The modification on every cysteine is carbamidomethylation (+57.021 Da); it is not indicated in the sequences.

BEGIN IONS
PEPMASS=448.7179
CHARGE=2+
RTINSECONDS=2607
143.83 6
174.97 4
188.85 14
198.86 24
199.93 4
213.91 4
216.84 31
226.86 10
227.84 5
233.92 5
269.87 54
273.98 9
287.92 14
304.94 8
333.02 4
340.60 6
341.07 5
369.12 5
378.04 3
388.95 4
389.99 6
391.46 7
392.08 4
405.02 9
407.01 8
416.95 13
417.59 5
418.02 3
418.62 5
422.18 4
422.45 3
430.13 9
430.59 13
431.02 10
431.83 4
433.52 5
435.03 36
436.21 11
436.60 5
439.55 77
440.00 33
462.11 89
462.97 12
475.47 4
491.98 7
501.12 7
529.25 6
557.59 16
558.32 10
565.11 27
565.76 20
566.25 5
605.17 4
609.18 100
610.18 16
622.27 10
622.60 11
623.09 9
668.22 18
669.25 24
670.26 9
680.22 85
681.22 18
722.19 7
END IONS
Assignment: DTAFGMVR
Conf.: almost certain, 99%
Mods: none
Calculated monoisotopic mass: 895.4222 Da
Error: -1.0 ppm
Explained intensity: 58%
Backbone bonds with an ion: 6 of 7
Residues the ladder does not order: D1-T2
What each peak is: 174.97 y1, 273.98 y2, 405.02 y3, 462.11 y4, 609.18 y5, 680.22 y6, 340.60 y6++, 216.84 b2, 287.92 b3, 435.03 b4, 491.98 b5, 722.19 b7, 198.86 b2-H2O, 416.95 b4-H2O, 605.17 b6-H2O, 407.01 a4, 439.55 prec-H2O++, 436.21 b4 isotope, 462.97 y4 isotope, 610.18 y5 isotope, 681.22 y6 isotope

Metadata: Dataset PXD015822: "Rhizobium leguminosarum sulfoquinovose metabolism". The biological source of the sample is Rhizobium cf. leguminosarum. Protein cleavage by trypsin. The spectra come from LTQ Orbitrap Elite, and fragmentation was by CID. Fragment masses are of low resolution, good to about 0.5 m/z.